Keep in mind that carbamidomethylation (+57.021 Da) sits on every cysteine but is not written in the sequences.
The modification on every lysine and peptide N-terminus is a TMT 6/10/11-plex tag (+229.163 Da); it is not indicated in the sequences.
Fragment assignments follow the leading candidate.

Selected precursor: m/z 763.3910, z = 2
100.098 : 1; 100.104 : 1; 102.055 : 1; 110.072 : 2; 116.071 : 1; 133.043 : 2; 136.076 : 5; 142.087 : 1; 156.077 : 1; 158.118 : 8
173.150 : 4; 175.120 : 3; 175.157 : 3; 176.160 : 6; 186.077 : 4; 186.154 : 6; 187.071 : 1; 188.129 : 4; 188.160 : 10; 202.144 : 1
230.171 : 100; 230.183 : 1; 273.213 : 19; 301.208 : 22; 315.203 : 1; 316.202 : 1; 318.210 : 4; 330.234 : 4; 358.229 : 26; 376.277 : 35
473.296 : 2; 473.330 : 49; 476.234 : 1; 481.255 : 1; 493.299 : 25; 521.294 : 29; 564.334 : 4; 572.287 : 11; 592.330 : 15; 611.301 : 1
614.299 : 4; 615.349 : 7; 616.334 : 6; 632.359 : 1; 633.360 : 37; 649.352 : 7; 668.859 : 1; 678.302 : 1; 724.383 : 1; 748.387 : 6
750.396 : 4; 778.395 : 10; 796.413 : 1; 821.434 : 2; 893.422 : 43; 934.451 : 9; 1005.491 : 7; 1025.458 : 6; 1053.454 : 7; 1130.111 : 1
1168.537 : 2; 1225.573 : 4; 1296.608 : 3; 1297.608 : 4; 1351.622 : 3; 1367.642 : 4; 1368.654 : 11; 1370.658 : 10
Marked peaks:
y1 376.28
y2 473.33
y3 633.36
y4 748.39
y6 934.45
y7 1005.49
y9 1225.57
b1 301.21
b2 358.23
b3 521.29
b4 592.33
b5 649.35
b6 778.40
b7 893.42
b8 1053.45
y3-H2O 615.35
y3-NH3 616.33
a1 273.21
a2 330.23
a3 493.30
a4 564.33
a6 750.40
a8 1025.46
internal GE 187.07
imm. E 102.06
imm. C(cam) 133.04
imm. Y 136.08
whole tag 230.17
First choice: AGYAGEDCPK - 0.99
PTMs: only the fixed ones | Chemical formula: C60[13C]8H106N14[15N]2O21S | Theoretical neutral mass: 1524.7648 Da | Mass error: +1.7 ppm | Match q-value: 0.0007 | Residues the ladder does not order: none

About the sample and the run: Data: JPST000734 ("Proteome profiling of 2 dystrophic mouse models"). The sample was prepared from Mus musculus. Sample conditions: strain: C57BL/6 background; material: tibialis anterior muscle; health: mixed: healthy and Duchenne muscular dystrophy models; time: 80 weeks of age; multiplexed genotypes: wild type, mdx, mdx52 (3 mice each); fraction: IEF fraction 41. Protein cleavage by trypsin. For these measurements the instrument was Q Exactive and fragmentation was done by HCD.